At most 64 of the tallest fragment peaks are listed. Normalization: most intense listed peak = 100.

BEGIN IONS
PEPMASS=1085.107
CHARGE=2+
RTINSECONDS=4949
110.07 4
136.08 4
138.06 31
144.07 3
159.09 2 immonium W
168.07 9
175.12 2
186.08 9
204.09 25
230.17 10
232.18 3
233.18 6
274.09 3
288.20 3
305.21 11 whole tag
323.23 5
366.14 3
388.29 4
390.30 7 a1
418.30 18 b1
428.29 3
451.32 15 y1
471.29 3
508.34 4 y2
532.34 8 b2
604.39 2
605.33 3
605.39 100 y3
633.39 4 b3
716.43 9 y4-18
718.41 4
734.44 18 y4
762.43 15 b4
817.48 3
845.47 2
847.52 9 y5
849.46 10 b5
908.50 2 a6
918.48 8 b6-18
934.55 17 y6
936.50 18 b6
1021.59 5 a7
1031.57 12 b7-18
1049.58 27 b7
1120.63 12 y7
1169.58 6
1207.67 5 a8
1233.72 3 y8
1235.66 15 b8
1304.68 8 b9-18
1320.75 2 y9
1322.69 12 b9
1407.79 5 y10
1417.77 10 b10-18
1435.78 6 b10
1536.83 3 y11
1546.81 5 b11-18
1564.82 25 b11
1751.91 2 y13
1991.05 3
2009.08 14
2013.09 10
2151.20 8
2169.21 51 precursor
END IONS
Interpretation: (tmtpro)-INTESSLWSLEPGK(tmtpro), very high, 99%
Modified residues: a TMTpro tag on the N-terminus and a TMTpro tag on K14
Elemental formula: C85[13C]14H159N19[15N]4O30
Calculated mass: 2168.1974 Da
Matched intensity: 73%
Cleavages seen: 13 of 13
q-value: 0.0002
Species: Rattus norvegicus
Precursor neutral mass: 2168.199 Da

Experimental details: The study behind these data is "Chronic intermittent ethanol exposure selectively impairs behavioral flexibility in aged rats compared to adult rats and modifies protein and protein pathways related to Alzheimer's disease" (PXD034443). Material from Rattus norvegicus was analysed. Sample conditions: material: hippocampus; time: aged (70 weeks old at start); tmt mix: ethanol gavage and water gavage rats; fraction: 6. Proteolytic enzyme: trypsin. Measured on Q Exactive HF.